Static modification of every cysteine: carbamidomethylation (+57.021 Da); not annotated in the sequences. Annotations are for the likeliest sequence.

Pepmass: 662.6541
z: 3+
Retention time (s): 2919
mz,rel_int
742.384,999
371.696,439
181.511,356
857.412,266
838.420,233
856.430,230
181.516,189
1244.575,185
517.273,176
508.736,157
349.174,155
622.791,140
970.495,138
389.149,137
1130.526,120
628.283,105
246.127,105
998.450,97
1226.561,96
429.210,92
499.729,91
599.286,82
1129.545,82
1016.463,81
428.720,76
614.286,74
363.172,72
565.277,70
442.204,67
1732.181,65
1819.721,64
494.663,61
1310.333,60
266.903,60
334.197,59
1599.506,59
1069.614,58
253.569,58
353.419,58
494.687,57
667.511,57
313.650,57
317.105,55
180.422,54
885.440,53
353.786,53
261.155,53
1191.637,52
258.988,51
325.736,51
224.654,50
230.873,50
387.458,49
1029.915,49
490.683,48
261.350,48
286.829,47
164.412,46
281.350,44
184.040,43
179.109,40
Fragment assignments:
261.155,y2 +NK
517.273,y5 +GQA
742.384,y7 +PQ
371.696,y7++
857.412,y8 +D
429.210,y8++
970.495,y9 +I
1130.526,y10 +C
885.440,y15++
856.430,b7
428.720,b7++
1016.463,b8 +C
508.736,b8++
1129.545,b9 +I
565.277,b9++
1244.575,b10 +D
622.791,b10++
442.204,b4-H2O
628.283,b5-H2O
363.172,b6-H2O++
838.420,b7-H2O
998.450,b8-H2O
499.729,b8-H2O++
1226.561,b10-H2O
389.149,internal CID
599.286,internal PLCID
Peptide call: ESSRWPLCIDPQGQANK 90%
Modified residues: only the fixed ones; Chemical formula: C84H132N26O28S; Monoisotopic mass: 1984.9425 Da; Share of listed intensity explained: 64%; Cleavages seen: 7 of 16; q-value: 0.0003; Measured neutral mass: 1984.940 Da; Order not fixed by the main ion series: E1-S2, S3-L7, P11-Q12, G13-A15, N16-K17

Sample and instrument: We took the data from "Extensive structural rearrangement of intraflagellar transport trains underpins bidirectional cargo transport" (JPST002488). This sample is of Chlamydomonas reinhardtii origin. Experimental condition: strain: CC-4422 (dhc1b-3, mt+); genotype: dhc1b-3 temperature-sensitive dynein-2 heavy chain mutant; material: cilia; treatment: 34 °C for 10 hours, in situ DSSO cross-linking; medium: Tris-acetate-phosphate (TAP); extract: DSSO cross-linked peptides, size exclusion chromatography fraction; fraction: SEC B12. Cleavage enzyme: trypsin. Spectra were acquired on Orbitrap Eclipse.